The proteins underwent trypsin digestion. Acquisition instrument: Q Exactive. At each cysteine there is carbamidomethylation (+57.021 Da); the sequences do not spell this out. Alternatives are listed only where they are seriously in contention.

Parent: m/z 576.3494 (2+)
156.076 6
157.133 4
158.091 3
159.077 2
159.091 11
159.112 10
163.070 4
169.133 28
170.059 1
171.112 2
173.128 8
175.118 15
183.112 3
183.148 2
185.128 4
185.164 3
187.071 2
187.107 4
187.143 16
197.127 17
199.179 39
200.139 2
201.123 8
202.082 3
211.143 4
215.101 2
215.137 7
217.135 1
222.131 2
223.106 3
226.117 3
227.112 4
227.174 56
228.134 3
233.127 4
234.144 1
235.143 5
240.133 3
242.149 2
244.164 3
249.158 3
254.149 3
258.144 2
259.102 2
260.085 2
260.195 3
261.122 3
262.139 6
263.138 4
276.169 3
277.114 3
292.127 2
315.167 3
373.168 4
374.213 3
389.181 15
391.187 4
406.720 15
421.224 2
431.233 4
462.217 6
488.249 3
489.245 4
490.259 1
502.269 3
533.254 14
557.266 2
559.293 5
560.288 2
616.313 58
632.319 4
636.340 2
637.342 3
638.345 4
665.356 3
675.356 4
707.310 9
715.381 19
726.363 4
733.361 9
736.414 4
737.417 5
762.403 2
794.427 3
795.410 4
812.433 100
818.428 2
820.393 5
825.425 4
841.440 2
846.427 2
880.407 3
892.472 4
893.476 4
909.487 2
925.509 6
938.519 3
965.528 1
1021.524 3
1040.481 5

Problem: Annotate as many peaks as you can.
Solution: 175.12: y1; 374.21: y3; 431.23: y4; 502.27: y5; 559.29: y6; 616.31: y7; 715.38: y8; 812.43: y9; 406.72: y9++; 925.51: y10; 227.17: b2; 158.09: y1-NH3; 795.41: y9-NH3; 199.18: a2; 169.13: PV-CO internal; 183.15: LP-CO internal; 197.13: PV internal; 211.14: LP internal; 254.15: PVG internal

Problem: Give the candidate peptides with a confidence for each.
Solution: ILLPVGGAGAQR
P(correct): 99%
Runners-up: none

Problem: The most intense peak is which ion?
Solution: Peak at m/z 812.433, assigned y9: the last 9 residues (PVGGAGAQR), charge 1+.